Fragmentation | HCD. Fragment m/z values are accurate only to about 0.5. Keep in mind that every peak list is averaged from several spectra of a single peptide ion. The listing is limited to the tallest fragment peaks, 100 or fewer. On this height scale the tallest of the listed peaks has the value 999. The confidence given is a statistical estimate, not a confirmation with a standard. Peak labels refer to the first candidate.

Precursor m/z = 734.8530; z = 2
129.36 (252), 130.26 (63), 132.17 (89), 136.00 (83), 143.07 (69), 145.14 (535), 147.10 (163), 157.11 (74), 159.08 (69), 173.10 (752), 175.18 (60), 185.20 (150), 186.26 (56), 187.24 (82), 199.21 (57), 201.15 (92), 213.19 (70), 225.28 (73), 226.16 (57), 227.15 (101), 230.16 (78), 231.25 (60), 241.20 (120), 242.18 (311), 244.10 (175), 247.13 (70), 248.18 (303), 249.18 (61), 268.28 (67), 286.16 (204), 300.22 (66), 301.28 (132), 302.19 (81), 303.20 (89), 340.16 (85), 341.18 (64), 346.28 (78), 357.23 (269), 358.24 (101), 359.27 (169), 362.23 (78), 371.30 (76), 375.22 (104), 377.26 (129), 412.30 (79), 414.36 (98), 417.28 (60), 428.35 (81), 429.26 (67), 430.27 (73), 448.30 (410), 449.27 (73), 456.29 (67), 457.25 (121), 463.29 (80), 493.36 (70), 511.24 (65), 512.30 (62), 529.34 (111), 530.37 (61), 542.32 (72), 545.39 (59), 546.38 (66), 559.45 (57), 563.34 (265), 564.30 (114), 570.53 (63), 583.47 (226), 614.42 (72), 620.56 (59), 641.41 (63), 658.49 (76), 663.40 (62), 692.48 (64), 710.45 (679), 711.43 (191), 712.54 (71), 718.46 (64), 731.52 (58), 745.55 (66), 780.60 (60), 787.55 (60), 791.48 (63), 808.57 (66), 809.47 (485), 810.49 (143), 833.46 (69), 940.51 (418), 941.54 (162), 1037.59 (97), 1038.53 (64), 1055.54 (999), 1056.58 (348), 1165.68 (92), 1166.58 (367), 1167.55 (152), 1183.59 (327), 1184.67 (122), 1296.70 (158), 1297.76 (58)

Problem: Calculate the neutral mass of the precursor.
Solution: The calculation (m/z − 1.00728) × 2 returns 1467.691 Da.

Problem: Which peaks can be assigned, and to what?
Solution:
147.10  y1 +K
248.18  y2 +T
377.26  y3 +E
448.30  y4 +A
563.34  y5 +D
710.45  y6 +F
809.47  y7 +V
940.51  y8 +M
1055.54  y9 +D
1183.59  y10 +Q
1296.70  y11 +L
173.10  b2 +TA
286.16  b3 +L
414.36  b4 +Q
529.34  b5 +D
230.16  y2-H2O
359.27  y3-H2O
430.27  y4-H2O
545.39  y5-H2O
546.38  y5-NH3
791.48  y7-H2O
1037.59  y9-H2O
1166.58  y10-NH3
583.47  y10-H2O²⁺
268.28  b3-H2O
511.24  b5-H2O
145.14  a2
449.27  y4+i
564.30  y5+i
711.43  y6+i
810.49  y7+i
941.54  y8+i
1056.58  y9+i
1167.55  y10-NH3+i
1184.67  y10+i
1297.76  y11+i

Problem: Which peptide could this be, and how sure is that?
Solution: TALQDMVFDAETK
Probability correct: 0.99

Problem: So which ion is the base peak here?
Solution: m/z 1055.54 = y9; the last 9 residues (DMVFDAETK), charge 1+.